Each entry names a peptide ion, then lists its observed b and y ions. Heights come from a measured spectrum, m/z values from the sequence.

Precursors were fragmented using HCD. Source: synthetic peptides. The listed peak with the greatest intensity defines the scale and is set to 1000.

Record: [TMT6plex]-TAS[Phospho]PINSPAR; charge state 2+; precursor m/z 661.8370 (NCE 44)
175.119[1000] [y1+]
246.156[40] [y2+]
331.218[580] [b1+]
343.209[310] [y3+]
402.255[300] [b2+]
430.241[230] [y4+]
544.284[140] [y5+]
657.368[50] [y6+]
754.421[600] [y7+]

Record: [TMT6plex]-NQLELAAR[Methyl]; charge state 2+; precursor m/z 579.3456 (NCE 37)
189.135[1000] [y1+]
260.172[50] [y2+]
331.209[60] [y3+]
344.213[270] [b1+]
444.293[250] [y4+]
472.272[240] [b2+]
573.336[80] [y5+]
585.356[160] [b3+]
686.420[110] [y6+]
714.398[380] [b4+]
814.478[70] [y7+]
827.482[190] [b5+]
898.520[200] [b6+]
969.557[100] [b7+]

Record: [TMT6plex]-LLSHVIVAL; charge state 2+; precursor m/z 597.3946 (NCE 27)
203.139[30] [y2+]
302.207[30] [y3+]
340.718[220] [b4++]
390.252[820] [b5++]
415.292[20] [y4+]
446.795[1000] [b6++]
496.329[920] [b7++]
531.847[500] [b8++]
680.429[60] [b4+]
779.498[70] [b5+]
892.582[40] [b6+]

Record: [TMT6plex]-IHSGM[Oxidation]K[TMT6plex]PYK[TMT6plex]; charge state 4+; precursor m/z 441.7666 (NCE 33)
240.660[428] [b2++]
270.173[143] [y2++]
284.176[161] [b3++]
312.687[428] [b4++]
318.700[393] [y3++]
343.254[375] [b1+]
376.276[696] [y1+]
376.892[268] [b6+++]
386.205[375] [b5++]
409.242[71] [b7+++]
480.313[447] [b2+]
497.328[447] [y4++]
539.339[679] [y2+]
564.834[214] [b6++]
570.846[161] [y5++]
599.357[214] [y6++]
624.367[71] [b4+]
636.392[1000] [y3+]
642.873[179] [y7++]

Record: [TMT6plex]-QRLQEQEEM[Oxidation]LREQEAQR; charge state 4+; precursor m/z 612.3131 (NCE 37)
175.119[800] [y1+]
257.669[200] [b2++]
303.178[67] [y2+]
358.229[133] [b1+]
374.215[467] [y3+]
378.240[133] [b4++]
442.761[267] [b5++]
458.733[133] [y7++]
503.257[267] [y4+]
506.790[333] [b6++]
515.275[200] [y8++]
571.312[733] [b7++]
588.793[133] [y9++]
631.316[333] [y5+]
635.833[1000] [b8++]
648.665[67] [b13+++]
653.314[133] [y10++]
691.679[267] [b14+++]
709.351[267] [b9++]
715.358[133] [b15+++]
717.836[67] [y11++]
758.044[133] [b16+++]
760.358[400] [y6+]
781.865[67] [y12++]
846.386[67] [y13++]

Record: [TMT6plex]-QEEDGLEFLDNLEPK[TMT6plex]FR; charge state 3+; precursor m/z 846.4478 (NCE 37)
120.081[610] [Imm-F]
175.119[300] [y1+]
322.187[100] [y2+]
358.229[410] [b1+]
388.753[570] [y4++]
453.274[40] [y5++]
487.271[330] [b2+]
509.816[70] [y6++]
566.837[500] [y7++]
616.314[220] [b3+]
624.351[60] [y8++]
679.445[40] [y3+]
680.893[40] [y9++]
731.341[770] [b4+]
754.427[80] [y10++]
776.498[910] [y4+]
788.362[1000] [b5+]
818.948[40] [y11++]
875.490[30] [y12++]
901.446[640] [b6+]
904.001[90] [y13++]
905.541[220] [y5+]
961.515[30] [y14++]
1018.625[130] [y6+]
1026.036[10] [y15++]
1030.489[960] [b7+]
1090.557[40] [y16++]
1132.668[340] [y7+]
1177.557[280] [b8+]
1182.112[60] [b16++]
1247.695[310] [y8+]
1290.641[60] [b9+]
1360.779[170] [y9+]
1405.668[180] [b10+]
1507.847[120] [y10+]
1519.711[50] [b11+]
1632.795[30] [b12+]
1636.890[70] [y11+]
1761.838[40] [b13+]
1806.995[30] [y13+]
1922.022[20] [y14+]

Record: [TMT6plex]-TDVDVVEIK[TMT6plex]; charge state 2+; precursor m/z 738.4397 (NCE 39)
331.218[260] [b1+]
376.276[880] [y1+]
446.245[1000] [b2+]
489.360[470] [y2+]
545.313[140] [b3+]
618.402[280] [y3+]
660.340[930] [b4+]
717.471[200] [y4+]
759.409[360] [b5+]
816.539[190] [y5+]
858.477[240] [b6+]
931.566[90] [y6+]
987.520[290] [b7+]
1030.635[90] [y7+]
1100.604[70] [b8+]
1145.661[40] [y8+]

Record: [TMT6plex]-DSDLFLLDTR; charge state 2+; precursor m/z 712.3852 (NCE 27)
175.119[40] [y1+]
276.167[1000] [y2+]
345.197[40] [b1+]
391.194[10] [y3+]
547.256[170] [b3+]
660.340[50] [b4+]
764.430[10] [y6+]
807.409[80] [b5+]
877.514[120] [y7+]
920.493[80] [b6+]
1033.577[50] [b7+]
1079.573[40] [y9+]
1148.604[740] [b8+]
1249.651[20] [b9+]

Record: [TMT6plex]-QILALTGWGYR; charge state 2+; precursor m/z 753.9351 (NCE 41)
175.119[440] [y1+]
338.182[20] [y2+]
358.229[1000] [b1+]
395.204[90] [y3+]
471.313[480] [b2+]
581.283[50] [y4+]
584.397[410] [b3+]
638.305[110] [y5+]
655.434[520] [b4+]
739.352[90] [y6+]
768.518[200] [b5+]
852.436[100] [y7+]
869.566[70] [b6+]
923.473[180] [y8+]
926.587[90] [b7+]
1036.557[280] [y9+]
1149.641[250] [y10+]
1169.688[30] [b9+]

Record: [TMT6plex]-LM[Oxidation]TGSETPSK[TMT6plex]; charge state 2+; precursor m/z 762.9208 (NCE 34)
343.254[670] [b1+]
376.276[290] [y1+]
463.308[50] [y2+]
490.290[170] [b2+]
560.361[1000] [y3+]
591.337[90] [b3+]
648.359[60] [b4+]
661.408[450] [y4+]
735.391[60] [b5+]
790.451[130] [y5+]
864.433[150] [b6+]
877.483[100] [y6+]
934.504[320] [y7+]
965.481[170] [b7+]
1035.552[180] [y8+]
1149.566[20] [b9+]
1182.587[80] [y9+]